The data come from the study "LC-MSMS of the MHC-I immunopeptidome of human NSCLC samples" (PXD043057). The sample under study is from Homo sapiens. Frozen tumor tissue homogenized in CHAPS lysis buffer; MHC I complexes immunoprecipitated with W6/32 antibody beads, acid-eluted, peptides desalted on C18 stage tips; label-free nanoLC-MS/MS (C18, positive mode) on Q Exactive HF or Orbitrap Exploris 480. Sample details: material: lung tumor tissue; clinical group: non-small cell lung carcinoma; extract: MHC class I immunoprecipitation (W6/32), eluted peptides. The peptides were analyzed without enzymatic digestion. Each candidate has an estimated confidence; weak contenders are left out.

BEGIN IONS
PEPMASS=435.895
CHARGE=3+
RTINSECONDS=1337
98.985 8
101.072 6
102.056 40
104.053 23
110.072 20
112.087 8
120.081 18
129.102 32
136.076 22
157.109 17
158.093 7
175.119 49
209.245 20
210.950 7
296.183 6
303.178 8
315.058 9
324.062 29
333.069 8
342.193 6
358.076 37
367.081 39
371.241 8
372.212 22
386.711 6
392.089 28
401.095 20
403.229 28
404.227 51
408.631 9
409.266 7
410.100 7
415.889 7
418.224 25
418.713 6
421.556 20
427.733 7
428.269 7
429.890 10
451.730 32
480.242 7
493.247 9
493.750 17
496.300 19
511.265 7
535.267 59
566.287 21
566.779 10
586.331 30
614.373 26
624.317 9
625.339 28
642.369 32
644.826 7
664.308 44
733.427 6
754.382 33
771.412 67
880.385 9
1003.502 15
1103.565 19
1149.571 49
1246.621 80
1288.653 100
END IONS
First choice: RRLSEEMTQR
Assignment confidence: almost certain, 99%
Calculated monoisotopic mass: 1304.6619 Da; Intensity explained: 48%; Bonds covered: 8 of 9; Measured neutral mass: 1304.663 Da; Order not fixed by the main ion series: S4-E5
Assignments: 771.412 b(6), 535.267 y(4), 404.227 y(3), 1149.571 y(9), 175.119 y(1), 664.308 y(5), 102.056 immonium E, 754.382 b(6)-NH3, 642.369 b(5), 451.730 b(7)²⁺, 625.339 b(5)-NH3, 614.373 a(5), 104.053 immonium M, 566.287 b(9)²⁺, 496.300 b(4)-NH3, 157.109 b(2)²⁺, 1003.502 b(8), 429.890 p-H2O³⁺, 566.779 y(9)-NH3²⁺, 493.247 b(8)-H2O²⁺, 880.385 y(7), 112.087 immonium R-NH3, 303.178 y(2), 409.266 b(3)-NH3, 158.093 y(1)-NH3, 101.072 immonium Q, 296.183 b(2)-NH3